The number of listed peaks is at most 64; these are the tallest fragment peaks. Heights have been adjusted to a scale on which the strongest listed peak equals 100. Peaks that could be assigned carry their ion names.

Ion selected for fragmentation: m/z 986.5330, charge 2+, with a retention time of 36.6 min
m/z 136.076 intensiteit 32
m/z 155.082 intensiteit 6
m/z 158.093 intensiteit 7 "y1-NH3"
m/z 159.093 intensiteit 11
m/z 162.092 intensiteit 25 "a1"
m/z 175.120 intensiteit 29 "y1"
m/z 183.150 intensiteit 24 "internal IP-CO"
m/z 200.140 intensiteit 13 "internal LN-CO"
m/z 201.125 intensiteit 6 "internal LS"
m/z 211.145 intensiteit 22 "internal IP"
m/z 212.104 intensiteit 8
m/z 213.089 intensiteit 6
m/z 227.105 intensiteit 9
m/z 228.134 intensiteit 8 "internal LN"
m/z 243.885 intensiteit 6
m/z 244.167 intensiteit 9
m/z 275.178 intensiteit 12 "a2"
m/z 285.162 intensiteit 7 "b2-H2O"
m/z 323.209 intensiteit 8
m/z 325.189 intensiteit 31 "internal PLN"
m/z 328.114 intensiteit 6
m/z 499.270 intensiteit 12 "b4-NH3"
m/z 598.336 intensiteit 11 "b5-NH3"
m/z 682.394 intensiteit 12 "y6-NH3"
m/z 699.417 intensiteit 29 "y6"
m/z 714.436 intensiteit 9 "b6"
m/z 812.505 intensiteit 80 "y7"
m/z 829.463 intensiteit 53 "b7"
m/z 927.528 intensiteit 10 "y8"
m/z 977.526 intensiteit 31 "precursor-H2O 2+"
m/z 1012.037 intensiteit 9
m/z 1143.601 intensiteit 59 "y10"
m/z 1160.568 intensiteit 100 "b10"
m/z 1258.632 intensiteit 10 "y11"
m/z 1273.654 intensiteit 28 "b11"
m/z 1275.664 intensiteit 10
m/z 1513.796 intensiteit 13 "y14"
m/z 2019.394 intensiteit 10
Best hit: (+42.01)-FIRGVVDSEDIPLNLSR
How sure: 30%
Other possibilities: (+42.01)-FIRGVVDSEDLPLNISR (10%)
Leucine and isoleucine cannot be told apart here.

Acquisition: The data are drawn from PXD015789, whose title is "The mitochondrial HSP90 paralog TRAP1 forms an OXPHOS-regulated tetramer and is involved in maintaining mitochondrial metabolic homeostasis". The sample was taken from Homo sapiens. Enzyme: trypsin. Instrument used: Q Exactive. Fragmentation used: HCD.